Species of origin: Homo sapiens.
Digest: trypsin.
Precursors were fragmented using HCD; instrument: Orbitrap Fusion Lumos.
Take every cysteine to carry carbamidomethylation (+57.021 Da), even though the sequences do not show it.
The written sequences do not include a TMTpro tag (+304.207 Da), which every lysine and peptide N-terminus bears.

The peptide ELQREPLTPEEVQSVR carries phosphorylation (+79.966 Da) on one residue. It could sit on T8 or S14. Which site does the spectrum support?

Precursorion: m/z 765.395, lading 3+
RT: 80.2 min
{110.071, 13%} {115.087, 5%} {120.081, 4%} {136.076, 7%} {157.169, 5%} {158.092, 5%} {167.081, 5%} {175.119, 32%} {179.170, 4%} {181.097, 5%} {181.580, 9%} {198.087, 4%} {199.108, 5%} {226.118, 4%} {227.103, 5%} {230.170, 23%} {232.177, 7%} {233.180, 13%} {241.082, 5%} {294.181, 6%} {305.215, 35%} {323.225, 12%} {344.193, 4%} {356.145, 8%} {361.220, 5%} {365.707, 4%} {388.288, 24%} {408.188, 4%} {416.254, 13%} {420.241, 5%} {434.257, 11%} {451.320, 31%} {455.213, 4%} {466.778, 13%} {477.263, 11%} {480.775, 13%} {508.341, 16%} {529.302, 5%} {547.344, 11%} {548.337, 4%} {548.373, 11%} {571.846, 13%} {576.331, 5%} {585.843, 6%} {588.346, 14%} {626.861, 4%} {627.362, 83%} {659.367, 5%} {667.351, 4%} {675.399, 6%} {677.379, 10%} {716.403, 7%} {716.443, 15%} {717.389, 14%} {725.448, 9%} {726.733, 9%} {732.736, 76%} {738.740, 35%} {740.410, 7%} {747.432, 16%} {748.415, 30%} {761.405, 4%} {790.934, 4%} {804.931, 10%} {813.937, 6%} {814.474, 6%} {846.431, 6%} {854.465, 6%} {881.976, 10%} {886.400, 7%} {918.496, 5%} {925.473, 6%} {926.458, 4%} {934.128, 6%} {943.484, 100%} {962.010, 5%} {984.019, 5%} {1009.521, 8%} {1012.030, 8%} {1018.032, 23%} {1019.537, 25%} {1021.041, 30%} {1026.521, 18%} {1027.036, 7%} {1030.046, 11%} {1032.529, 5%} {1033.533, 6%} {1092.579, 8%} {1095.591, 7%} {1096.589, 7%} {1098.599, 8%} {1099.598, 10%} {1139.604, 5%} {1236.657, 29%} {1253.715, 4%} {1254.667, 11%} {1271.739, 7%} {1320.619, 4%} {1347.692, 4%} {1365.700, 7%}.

The modification resides on T8; written in full, ELQREPLT[Phospho]PEEVQSVR. The observation of y5 at 588.346, y6 at 717.389 and y8 at 943.484 is consistent with T8 and inconsistent with S14.

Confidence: firm
Marked peaks: 158.092 = y1-NH3, 175.119 = y1, 199.108 = EP-CO internal, 227.103 = EP internal, 305.215 = tag ion, 344.193 = y3-NH3, 356.145 = PEE internal, 361.220 = y3, 416.254 = b4(2+), 434.257 = b1, 455.213 = PEEV internal, 480.775 = b5(2+), 529.302 = b6(2+), 547.344 = b2, 585.843 = b7(2+), 588.346 = y5, 627.362 = b8-H3PO4(2+), 667.351 = b8-H2O(2+), 675.399 = b3, 717.389 = y6, 732.736 = parent-H3PO4(3+), 740.410 = b10-H3PO4(2+), 761.405 = y13-H3PO4(2+), 804.931 = b11-H3PO4(2+), 814.474 = b4-NH3, 846.431 = y7, 854.465 = b12-H3PO4(2+), 881.976 = y15-H3PO4(2+), 918.496 = b13-H3PO4(2+), 925.473 = y8-H2O, 926.458 = y8-NH3, 943.484 = y8, 962.010 = b14-H3PO4(2+), 1026.521 = y9-H3PO4, 1139.604 = y10-H3PO4, 1236.657 = y11-H3PO4, 1253.715 = b8-H3PO4, 1365.700 = y12-H3PO4